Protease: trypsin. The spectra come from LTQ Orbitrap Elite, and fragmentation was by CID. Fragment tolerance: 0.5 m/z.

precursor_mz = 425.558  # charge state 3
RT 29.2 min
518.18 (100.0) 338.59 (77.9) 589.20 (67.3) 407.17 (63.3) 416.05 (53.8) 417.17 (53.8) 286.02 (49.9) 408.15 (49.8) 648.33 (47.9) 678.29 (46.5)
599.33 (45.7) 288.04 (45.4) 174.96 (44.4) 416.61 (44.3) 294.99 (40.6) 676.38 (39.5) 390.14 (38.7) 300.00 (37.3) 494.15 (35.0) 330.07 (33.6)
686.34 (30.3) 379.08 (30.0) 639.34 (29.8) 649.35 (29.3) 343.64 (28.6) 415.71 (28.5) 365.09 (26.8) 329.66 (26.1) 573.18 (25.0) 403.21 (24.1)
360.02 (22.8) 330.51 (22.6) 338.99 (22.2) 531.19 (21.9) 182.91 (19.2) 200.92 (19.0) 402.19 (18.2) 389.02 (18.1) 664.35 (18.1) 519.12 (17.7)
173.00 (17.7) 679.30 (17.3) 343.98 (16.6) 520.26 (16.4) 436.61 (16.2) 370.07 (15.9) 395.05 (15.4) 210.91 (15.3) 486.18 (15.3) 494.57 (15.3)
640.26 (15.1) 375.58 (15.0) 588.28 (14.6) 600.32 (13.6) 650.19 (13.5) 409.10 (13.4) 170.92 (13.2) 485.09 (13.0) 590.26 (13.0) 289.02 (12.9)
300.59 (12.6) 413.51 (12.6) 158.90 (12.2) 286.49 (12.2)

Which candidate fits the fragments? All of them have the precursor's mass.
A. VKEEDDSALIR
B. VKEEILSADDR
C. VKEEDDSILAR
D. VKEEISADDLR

Candidate D: VKEEISADDLR. Matched b and y ions: 8 for A, 8 for B, 5 for C and 18 for D.

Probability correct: 99%
Fragment annotation:
174.96  y1
288.04  y2
294.99  y5 2+
300.00  b5 2+
338.59  y6 2+
343.64  b6 2+
379.08  b7 2+
395.05  y7 2+
403.21  y3
436.61  b8 2+
486.18  b4
494.15  b9 2+
518.18  y4
519.12  y4 isotope
588.28  y10 2+
589.20  y5
590.26  y5 isotope
599.33  b5
600.32  b5 isotope
676.38  y6
686.34  b6